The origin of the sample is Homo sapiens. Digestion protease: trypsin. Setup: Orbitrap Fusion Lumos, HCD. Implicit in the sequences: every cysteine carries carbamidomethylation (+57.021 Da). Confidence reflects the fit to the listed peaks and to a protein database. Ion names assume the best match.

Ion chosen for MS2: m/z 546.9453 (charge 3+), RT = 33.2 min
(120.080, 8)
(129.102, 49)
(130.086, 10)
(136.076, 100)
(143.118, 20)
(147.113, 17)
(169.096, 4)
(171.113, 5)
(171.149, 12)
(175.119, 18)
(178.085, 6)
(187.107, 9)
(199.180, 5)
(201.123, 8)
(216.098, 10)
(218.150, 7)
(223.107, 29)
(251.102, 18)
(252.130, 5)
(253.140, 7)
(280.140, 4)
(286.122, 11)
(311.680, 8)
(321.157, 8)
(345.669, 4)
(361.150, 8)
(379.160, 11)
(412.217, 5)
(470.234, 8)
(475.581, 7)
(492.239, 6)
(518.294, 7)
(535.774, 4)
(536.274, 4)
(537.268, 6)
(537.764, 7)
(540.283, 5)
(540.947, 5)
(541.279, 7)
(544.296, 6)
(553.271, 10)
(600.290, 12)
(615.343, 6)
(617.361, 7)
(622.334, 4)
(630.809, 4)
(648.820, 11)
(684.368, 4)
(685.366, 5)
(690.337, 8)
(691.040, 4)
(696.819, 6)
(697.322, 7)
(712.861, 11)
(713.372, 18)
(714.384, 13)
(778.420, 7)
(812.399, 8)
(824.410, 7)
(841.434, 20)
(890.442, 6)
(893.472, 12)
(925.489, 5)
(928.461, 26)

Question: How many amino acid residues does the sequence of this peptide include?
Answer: A total of 15 residues.

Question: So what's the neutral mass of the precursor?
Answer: Subtract 1.00728 from the m/z and multiply the result by 3: 1637.814 Da.

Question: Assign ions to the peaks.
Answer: y1+ +R 175.119, y5+ 553.271, y6+ +H 690.337, y6++ 345.669, y8+ +SI 890.442, y12++ 648.820, y13++ +K 712.861, y13+++ 475.581, b12++ 630.809, a2+ 187.107, precursor-H2O+++ 540.947, precursor-NH3+++ 541.279, internal-SSGF 379.160, imm F 120.080, imm Y 136.076

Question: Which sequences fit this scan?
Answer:
1) DVKGSYVSIHSSGFR, 99%